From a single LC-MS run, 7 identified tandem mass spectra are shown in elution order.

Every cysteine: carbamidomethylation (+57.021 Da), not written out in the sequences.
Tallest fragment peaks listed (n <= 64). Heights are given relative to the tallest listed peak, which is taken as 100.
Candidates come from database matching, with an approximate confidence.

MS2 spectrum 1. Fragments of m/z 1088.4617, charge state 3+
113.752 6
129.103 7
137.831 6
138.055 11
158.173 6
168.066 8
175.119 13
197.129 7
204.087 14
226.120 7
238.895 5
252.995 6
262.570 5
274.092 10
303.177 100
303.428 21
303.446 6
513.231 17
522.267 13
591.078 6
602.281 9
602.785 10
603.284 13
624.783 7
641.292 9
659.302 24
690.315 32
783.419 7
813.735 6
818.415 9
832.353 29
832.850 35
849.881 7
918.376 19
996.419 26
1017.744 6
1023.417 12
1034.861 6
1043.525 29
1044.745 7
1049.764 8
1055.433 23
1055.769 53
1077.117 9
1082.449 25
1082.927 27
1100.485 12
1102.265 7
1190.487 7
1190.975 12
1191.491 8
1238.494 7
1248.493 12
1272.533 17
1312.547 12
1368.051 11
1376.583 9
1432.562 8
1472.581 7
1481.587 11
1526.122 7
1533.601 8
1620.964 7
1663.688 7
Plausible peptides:
1. VPNSDQKDTDGDGVGDACDNCPQKSNADQR (prob. 99%)
Precursor error: +4.5 ppm
Backbone bonds with an ion: 17 of 29
Stretches of unproven order: N3-D5, K7-D8, T9-D10, G11-D12, G13-V14, G15-D16, A17-D19, P22-Q23, N26-D28
Annotated peaks:
mz,ion
175.12,y1
303.18,y2
603.28,y5
690.32,y6
818.42,y7
1043.53,y9
522.27,y9(2+)
602.28,y10(2+)
659.30,y11(2+)
1663.69,y14
832.35,y14(2+)
918.38,y16(2+)
996.42,y18(2+)
1082.45,y20(2+)
1190.49,y22(2+)
1055.43,y29(3+)
197.13,b2
513.23,b5
641.29,b6
1100.49,b10
1272.53,b12
1312.55,b13-NH3
1472.58,b28-NH3(2+)
226.12,PQ internal
602.79,y10(2+)+i
832.85,y14(2+)+i
1055.77,y29(3+)+i

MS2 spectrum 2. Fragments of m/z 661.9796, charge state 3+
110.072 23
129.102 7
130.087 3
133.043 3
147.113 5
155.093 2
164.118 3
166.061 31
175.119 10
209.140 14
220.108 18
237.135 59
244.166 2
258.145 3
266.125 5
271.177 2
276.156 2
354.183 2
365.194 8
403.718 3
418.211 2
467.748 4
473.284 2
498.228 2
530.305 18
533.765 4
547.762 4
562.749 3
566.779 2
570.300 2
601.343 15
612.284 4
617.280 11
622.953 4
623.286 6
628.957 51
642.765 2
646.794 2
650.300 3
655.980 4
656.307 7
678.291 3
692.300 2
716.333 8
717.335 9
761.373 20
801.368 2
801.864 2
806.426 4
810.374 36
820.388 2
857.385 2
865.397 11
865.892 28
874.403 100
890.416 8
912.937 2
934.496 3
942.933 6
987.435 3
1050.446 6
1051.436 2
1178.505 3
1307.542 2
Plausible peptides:
1. VHQGRVEQCECAGGQIR (prob. 99%)
Precursor error: +0.3 ppm
Backbone bonds with an ion: 12 of 16
Stretches of unproven order: G4-V6, G14-I16
Annotated peaks:
mz,ion
175.12,y1
473.28,y4
530.31,y5
601.34,y6
761.37,y7
890.42,y8
1050.45,y9
1178.51,y10
1307.54,y11
810.37,y14(2+)
874.40,y15(2+)
942.93,y16(2+)
628.96,y16(3+)
237.14,b2
365.19,b3
806.43,b7
403.72,b7(2+)
467.75,b8(2+)
547.76,b9(2+)
612.28,b10(2+)
692.30,b11(2+)
271.18,y2-NH3
801.37,y14-H2O(2+)
801.86,y14-NH3(2+)
865.40,y15-H2O(2+)
865.89,y15-NH3(2+)
209.14,a2
655.98,parent-H2O(3+)
656.31,parent-NH3(3+)
266.13,HQ internal
110.07,H immonium
133.04,C(cam) immonium

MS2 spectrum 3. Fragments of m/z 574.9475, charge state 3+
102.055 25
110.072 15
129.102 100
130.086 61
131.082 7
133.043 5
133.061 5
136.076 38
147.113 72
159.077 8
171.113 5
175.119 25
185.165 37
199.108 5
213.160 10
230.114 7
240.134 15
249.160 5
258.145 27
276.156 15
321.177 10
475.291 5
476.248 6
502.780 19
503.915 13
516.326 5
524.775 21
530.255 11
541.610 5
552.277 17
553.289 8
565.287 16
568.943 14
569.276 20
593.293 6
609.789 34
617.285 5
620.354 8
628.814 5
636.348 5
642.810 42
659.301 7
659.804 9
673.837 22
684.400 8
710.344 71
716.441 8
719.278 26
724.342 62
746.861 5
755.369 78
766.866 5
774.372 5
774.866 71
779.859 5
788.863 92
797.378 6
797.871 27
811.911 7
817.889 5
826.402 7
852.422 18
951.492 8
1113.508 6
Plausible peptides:
1. ASCERDALRAPGYEK (prob. 99%)
Precursor error: +3.0 ppm
Backbone bonds with an ion: 8 of 14
Stretches of unproven order: C3-D6, A7-R9, P11-G12
Annotated peaks:
mz,ion
147.11,y1
276.16,y2
593.29,y5
502.78,y9(2+)
826.40,y14(2+)
159.08,b2
719.28,b6
530.26,b9(2+)
642.81,b12(2+)
724.34,b13(2+)
788.86,b14(2+)
129.10,y1-H2O
130.09,y1-NH3
258.15,y2-H2O
774.37,y13-NH3(2+)
817.89,y14-NH3(2+)
1113.51,b10-NH3
779.86,b14-H2O(2+)
131.08,a2
568.94,parent-H2O(3+)
569.28,parent-NH3(3+)
102.06,E immonium
133.04,C(cam) immonium
136.08,Y immonium

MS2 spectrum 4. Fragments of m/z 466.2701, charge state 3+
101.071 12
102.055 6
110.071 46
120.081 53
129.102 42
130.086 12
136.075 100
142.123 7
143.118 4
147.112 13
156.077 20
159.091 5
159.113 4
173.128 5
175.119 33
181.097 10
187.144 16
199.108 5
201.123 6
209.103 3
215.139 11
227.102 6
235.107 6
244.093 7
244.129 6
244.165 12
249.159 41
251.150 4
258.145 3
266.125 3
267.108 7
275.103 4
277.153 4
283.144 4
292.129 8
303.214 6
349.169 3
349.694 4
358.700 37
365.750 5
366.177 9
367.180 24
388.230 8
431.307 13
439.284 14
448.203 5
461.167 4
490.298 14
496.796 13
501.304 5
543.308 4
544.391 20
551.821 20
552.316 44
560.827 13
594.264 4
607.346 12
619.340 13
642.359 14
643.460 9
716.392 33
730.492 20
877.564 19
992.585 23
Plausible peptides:
1. LYQDFSVLKKR (prob. 99%)
Precursor error: +0.7 ppm
Backbone bonds with an ion: 10 of 10
Stretches of unproven order: none
Annotated peaks:
mz,ion
175.12,y1
303.21,y2
431.31,y3
544.39,y4
643.46,y5
730.49,y6
365.75,y6(2+)
877.56,y7
439.28,y7(2+)
992.59,y8
496.80,y8(2+)
560.83,y9(2+)
642.36,y10(2+)
277.15,b2
551.82,y9-H2O(2+)
552.32,y9-NH3(2+)
249.16,a2
235.11,FS internal
244.09,QD internal
292.13,YQ internal
101.07,Q immonium
120.08,F immonium
136.08,Y immonium

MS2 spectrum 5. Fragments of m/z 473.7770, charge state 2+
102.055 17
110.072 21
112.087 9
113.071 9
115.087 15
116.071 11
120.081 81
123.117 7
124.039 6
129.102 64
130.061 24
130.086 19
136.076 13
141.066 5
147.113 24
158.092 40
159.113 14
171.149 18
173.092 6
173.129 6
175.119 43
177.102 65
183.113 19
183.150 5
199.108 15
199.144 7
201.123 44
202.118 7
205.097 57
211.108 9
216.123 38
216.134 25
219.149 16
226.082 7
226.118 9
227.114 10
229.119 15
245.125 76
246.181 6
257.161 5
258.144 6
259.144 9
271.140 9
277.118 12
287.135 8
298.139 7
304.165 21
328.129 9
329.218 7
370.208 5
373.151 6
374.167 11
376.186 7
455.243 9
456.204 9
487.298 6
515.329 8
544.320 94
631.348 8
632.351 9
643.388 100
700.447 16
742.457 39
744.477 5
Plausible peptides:
1. GFVVGNVVR (prob. 99%)
Precursor error: -0.2 ppm
Backbone bonds with an ion: 5 of 8
Stretches of unproven order: G1-F2, N6-V8
Annotated peaks:
mz,ion
175.12,y1
487.30,y4
544.32,y5
643.39,y6
742.46,y7
205.10,b2
304.17,b3
158.09,y1-NH3
257.16,y2-NH3
177.10,a2
171.15,VV-CO internal
199.14,VV internal
271.14,VGN internal
370.21,VVGN internal
112.09,R-NH3 immonium
120.08,F immonium

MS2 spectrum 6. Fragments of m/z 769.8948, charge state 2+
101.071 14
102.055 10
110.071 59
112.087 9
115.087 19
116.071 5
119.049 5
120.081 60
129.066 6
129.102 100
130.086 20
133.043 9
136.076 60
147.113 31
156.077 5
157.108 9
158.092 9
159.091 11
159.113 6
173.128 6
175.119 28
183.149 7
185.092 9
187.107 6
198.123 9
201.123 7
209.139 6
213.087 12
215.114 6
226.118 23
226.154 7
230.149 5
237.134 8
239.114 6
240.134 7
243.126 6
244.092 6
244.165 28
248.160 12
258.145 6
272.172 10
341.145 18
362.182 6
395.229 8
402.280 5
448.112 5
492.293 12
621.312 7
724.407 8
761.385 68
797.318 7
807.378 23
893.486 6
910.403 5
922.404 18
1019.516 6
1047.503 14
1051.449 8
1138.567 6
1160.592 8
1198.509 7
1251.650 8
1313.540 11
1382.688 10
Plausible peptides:
1. RMLFNQQELFGR (prob. 99%)
Precursor error: -4.8 ppm
Backbone bonds with an ion: 6 of 11
Stretches of unproven order: F4-E8, F10-G11
Annotated peaks:
mz,ion
175.12,y1
492.29,y4
1138.57,y9
1251.65,y10
1382.69,y11
1047.50,b8
1160.59,b9
157.11,y1-H2O
158.09,y1-NH3
215.11,y2-NH3
362.18,y3-NH3
1019.52,a8
761.39,parent-NH3(2+)
101.07,Q immonium
102.06,E immonium
112.09,R-NH3 immonium
120.08,F immonium

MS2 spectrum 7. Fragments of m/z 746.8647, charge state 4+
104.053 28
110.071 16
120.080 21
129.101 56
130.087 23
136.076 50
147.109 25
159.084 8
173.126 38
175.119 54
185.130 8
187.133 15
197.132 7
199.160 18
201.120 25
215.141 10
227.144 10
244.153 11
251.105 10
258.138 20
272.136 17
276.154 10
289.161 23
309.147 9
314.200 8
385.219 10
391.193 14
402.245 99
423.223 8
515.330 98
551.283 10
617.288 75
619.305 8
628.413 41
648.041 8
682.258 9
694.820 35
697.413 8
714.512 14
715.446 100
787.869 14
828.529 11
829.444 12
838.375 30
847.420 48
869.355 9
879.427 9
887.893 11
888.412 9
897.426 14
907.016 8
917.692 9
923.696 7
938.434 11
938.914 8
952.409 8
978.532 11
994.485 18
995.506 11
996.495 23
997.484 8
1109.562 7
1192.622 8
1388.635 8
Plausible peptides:
1. LTESEHTVVLTVTGEPCHFPFQYHR (prob. 90%)
Precursor error: +0.3 ppm
Backbone bonds with an ion: 11 of 24
Stretches of unproven order: L1-T2, E3-V8, T13-E15, P16-H18, P20-Q22, Y23-H24
Annotated peaks:
mz,ion
175.12,y1
159.08,y3(3+)
847.42,y6
994.49,y7
1388.64,y10
694.82,y10(2+)
838.38,y13(2+)
887.89,y14(2+)
938.43,y15(2+)
215.14,b2
897.43,b8
996.50,b9
1109.56,b10
197.13,b2-H2O
879.43,b8-H2O
1192.62,b11-H2O
110.07,H immonium
120.08,F immonium
136.08,Y immonium

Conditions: Protein digestion was performed with trypsin. Acquired on Q Exactive HF-X.